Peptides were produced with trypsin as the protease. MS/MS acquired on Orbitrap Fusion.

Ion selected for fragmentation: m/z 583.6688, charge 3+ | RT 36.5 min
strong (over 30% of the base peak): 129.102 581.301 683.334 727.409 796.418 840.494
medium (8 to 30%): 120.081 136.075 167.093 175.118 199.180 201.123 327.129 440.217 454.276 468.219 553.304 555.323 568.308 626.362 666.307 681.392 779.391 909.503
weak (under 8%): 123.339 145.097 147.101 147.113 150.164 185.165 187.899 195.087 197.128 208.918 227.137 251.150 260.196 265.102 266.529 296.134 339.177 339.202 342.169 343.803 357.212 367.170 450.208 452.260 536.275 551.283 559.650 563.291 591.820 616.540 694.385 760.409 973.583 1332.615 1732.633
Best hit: DLKPDNLLITATGHIK, probability 99%
Modifications: none; Precursor mass error: +0.8 ppm; Share of listed intensity explained: 61%; Bonds covered: 10 of 15; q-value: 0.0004; Precursor neutral mass: 1747.985 Da; Order not shown by the fragments: D1-K3, P4-N6, G13-H14
Peaks accounted for: 129.102 -> y1-H2O+, 147.113 -> y1+, 167.093 -> int. GH-CO, 195.087 -> int. GH, 201.123 -> a2+, 251.150 -> int. HI, 260.196 -> y2+, 296.134 -> int. TGH, 327.129 -> int. PDN, 339.202 -> b3-H2O+, 342.169 -> b6++, 357.212 -> b3+, 367.170 -> int. ATGH, 454.276 -> y4+, 551.283 -> b5-H2O+, 555.323 -> y5+, 626.362 -> y6+, 666.307 -> b6-NH3+, 683.334 -> b6+, 727.409 -> y7+, 779.391 -> b7-NH3+, 796.418 -> b7+, 840.494 -> y8+, 909.503 -> b8+